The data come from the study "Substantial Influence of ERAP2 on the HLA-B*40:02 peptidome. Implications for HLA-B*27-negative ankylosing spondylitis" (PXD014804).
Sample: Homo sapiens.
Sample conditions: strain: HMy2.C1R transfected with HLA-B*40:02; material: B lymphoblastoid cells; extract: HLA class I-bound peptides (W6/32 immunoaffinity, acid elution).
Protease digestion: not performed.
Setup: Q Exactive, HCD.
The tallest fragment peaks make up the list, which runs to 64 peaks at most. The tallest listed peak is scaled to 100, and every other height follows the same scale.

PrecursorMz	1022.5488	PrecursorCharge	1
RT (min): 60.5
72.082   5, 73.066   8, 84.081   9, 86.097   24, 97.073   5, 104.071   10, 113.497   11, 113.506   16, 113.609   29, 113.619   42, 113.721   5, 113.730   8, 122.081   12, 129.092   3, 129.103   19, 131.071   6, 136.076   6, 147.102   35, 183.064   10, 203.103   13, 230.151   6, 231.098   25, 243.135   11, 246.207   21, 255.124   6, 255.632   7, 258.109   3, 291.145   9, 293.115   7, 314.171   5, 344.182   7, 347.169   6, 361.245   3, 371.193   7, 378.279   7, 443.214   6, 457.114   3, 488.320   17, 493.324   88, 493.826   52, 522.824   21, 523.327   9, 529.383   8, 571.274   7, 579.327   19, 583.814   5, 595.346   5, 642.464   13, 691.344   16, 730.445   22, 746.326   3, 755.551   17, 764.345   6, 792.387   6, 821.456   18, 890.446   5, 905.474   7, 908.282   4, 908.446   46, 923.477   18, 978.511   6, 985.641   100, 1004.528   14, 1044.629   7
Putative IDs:
- YEIERTIV (highly likely)
Monoisotopic mass: 1021.5444 Da
Explained intensity: 13%
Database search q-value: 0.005
From protein: Pre-mRNA-splicing factor SPF27 (BCAS2, O75934)
Residues: 193-200
Taxon: Homo sapiens
Order taken from the database: Y1-E2, I3-E4
Peak identities:
488.32 → y4
730.45 → y6
293.12 → b2
691.34 → b5
792.39 → b6
905.47 → b7
1004.53 → precursor-H2O
72.08 → immonium V
86.10 → immonium L/I
136.08 → immonium Y